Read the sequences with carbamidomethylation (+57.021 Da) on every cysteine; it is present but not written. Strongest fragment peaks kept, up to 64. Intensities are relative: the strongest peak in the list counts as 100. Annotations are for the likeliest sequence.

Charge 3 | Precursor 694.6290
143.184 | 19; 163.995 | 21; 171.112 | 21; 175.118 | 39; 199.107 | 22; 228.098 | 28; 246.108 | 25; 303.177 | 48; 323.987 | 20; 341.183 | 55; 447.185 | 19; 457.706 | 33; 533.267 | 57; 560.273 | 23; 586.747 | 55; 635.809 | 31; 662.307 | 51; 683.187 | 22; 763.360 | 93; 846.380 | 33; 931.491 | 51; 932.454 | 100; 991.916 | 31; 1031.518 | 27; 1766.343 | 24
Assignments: 175.118 (y1 +R), 303.177 (y2 +Q), 533.267 (y4 +TE), 662.307 (y5 +E), 763.360 (y6 +T), 199.107 (b2 +TP), 457.706 (b7 2+), 586.747 (b9 2+ +EE), 447.185 (y7-NH3 2+), 171.112 (a2)
Peptide candidates: {"TPEDREWEEM[Oxidation]TETEQR": "99%"}
PTMs: oxidation on M10
Calculated monoisotopic mass: 2080.8644 Da
Share of listed intensity explained: 46%
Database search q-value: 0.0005
From protein: Cyclin-dependent kinase 11.1 (cdk-11.1, Q09437)
Organism: Caenorhabditis elegans
Order not fixed by the main ion series: T1-P2, E3-W7, T13-E14

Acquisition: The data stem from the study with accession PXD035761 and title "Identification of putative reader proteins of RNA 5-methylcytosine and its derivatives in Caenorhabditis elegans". Sampled organism(s): Caenorhabditis elegans. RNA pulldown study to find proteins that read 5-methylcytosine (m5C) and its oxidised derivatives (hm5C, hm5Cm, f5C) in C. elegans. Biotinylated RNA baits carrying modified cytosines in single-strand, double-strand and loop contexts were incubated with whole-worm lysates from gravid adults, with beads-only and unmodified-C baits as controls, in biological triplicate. Sample conditions: material: whole worm lysate, RNA bait pulldown; time: gravid adult; medium: NGM plates with E. coli HB101. Cleaved with trypsin. The measurements were made on Q Exactive. Fragments with a clear isotope pattern were recalculated as singly charged ions.